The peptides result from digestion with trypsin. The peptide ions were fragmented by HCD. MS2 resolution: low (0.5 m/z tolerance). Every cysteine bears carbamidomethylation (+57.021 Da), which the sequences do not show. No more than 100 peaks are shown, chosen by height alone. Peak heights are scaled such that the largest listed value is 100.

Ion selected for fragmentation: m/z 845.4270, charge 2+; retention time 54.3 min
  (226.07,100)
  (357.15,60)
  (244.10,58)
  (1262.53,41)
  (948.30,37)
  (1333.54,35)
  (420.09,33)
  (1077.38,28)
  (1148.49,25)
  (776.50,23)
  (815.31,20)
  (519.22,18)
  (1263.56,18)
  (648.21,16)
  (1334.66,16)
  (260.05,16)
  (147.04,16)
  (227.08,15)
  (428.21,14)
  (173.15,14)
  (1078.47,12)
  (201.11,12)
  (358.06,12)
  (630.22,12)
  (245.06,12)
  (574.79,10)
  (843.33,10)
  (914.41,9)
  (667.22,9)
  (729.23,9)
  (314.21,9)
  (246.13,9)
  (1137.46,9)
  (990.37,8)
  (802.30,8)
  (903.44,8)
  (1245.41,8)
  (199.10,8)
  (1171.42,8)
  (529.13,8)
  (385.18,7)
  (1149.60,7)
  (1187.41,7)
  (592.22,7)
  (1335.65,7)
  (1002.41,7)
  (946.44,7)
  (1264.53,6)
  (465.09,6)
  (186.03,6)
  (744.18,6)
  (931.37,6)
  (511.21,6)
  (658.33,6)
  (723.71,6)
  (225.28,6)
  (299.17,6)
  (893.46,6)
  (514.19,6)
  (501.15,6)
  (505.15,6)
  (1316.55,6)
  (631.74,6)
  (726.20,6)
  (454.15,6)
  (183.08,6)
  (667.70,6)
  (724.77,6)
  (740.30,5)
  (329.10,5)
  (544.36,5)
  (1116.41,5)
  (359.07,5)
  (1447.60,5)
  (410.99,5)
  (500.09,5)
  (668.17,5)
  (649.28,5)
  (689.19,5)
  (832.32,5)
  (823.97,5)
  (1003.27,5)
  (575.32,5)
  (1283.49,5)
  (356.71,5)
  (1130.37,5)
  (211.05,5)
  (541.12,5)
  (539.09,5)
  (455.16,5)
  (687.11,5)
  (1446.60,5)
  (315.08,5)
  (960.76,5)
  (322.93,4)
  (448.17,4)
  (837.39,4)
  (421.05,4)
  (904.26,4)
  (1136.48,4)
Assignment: (carb)-SLLANAEGDKEVCIK [0.90]
Modifications: carbamylation on the N-terminus
Neutral mass: 1688.839 Da
Order taken from the database: S1-L2, G8-D9
Annotation: 147.04 y1, 226.07 b2-H2O, 244.10 b2, 260.05 y2, 329.10 a3, 357.15 b3, 358.06 b3 iso1, 420.09 y3, 421.05 y3 iso1, 428.21 b4, 501.15 y4-H2O, 514.19 a5, 519.22 y4, 574.79 y10++, 630.22 y5-H2O, 631.74 y11++, 648.21 y5, 649.28 y5 iso1, 667.22 y12++, 776.50 y6, 914.41 b9, 931.37 y8-NH3, 948.30 y8, 1077.38 y9, 1078.47 y9 iso1, 1148.49 y10, 1149.60 y10 iso1, 1171.42 b11, 1245.41 y11-NH3, 1262.53 y11, 1263.56 y11 iso1, 1316.55 y12-NH3, 1333.54 y12, 1334.66 y12 iso1, 1446.60 y13, 1447.60 y13 iso1